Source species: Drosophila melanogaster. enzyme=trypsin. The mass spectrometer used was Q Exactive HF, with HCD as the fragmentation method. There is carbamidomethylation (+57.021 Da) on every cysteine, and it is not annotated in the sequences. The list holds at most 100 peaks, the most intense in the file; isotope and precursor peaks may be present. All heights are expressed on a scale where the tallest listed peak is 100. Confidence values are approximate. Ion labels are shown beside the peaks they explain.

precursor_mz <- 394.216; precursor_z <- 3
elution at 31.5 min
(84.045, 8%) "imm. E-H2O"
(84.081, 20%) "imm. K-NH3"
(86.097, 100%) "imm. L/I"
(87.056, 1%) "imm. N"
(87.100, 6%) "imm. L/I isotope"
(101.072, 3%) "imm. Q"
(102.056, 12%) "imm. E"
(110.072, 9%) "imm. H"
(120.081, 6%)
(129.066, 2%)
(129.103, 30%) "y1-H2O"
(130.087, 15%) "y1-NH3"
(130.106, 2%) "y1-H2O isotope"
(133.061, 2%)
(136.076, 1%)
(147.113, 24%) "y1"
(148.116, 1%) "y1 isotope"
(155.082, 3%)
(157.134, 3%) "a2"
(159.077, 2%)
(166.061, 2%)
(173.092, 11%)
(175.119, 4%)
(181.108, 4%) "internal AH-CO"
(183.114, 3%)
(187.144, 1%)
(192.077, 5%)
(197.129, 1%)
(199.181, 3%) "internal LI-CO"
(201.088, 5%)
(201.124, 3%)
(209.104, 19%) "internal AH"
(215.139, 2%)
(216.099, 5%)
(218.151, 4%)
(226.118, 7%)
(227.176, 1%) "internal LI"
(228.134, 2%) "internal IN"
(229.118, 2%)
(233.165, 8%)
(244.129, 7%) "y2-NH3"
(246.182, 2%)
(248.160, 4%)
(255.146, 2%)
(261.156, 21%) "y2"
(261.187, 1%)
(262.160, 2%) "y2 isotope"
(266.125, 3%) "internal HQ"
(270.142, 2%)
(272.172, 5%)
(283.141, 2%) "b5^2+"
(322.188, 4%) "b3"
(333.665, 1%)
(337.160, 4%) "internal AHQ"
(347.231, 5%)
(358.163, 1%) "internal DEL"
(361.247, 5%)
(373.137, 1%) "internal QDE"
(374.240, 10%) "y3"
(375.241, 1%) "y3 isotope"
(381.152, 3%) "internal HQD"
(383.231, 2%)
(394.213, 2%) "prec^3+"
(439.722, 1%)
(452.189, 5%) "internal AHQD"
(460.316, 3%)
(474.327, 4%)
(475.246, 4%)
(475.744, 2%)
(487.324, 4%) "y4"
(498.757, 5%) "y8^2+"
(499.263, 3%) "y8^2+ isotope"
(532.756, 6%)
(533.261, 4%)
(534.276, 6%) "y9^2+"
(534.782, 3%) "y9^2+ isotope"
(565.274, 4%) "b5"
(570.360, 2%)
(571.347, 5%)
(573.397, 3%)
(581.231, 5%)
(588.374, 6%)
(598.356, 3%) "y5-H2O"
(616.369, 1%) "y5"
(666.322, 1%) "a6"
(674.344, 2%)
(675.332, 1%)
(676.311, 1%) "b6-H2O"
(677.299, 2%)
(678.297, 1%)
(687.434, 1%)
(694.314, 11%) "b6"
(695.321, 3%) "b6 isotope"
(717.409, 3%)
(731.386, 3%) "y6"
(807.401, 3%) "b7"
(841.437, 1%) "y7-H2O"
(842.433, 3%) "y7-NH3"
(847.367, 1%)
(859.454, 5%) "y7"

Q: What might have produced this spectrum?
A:
1. IAHQDELINK [near certain, 99%]

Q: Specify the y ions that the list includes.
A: y1, y2, y3, y4, y5, y6, y7, y8 and y9.

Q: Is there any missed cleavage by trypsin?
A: No.

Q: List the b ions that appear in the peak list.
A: b3, b5, b6 and b7.

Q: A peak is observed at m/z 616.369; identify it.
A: For m/z 616.369, the assignment is y5: the last 5 residues (ELINK), charge 1+.